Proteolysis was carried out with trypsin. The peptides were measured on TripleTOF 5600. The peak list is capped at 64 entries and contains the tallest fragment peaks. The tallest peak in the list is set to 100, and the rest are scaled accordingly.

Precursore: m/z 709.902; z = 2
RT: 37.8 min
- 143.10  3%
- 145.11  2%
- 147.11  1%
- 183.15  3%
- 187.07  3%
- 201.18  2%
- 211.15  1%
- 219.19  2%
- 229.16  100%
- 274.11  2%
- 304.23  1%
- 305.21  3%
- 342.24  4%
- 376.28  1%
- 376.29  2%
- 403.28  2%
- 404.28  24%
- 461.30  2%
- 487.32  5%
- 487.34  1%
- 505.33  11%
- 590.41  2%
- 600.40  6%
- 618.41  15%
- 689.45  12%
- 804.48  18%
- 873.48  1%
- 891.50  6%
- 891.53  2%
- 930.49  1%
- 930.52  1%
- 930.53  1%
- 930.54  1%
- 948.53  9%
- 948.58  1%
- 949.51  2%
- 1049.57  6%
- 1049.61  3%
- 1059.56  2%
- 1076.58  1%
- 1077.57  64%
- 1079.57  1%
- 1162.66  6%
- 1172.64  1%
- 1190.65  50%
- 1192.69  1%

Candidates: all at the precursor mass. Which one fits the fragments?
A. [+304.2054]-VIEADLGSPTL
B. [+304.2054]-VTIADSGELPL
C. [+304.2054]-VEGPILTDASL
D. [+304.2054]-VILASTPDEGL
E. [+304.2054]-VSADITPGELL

The answer is B. The matched b and y ions number 1 for A, 11 for B, 1 for C, 1 for D and 2 for E.

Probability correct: 0.99
Ion assignments: 211.15 y2-H2O, 229.16 y2, 305.21 intact tag, 342.24 y3, 404.28 b1, 487.32 b2-H2O, 505.33 b2, 590.41 a3, 600.40 b3-H2O, 618.41 b3, 689.45 b4, 804.48 b5, 891.50 b6, 930.52 b7-H2O, 948.53 b7, 1049.57 a8, 1059.56 b8-H2O, 1077.57 b8, 1162.66 a9, 1172.64 b9-H2O, 1190.65 b9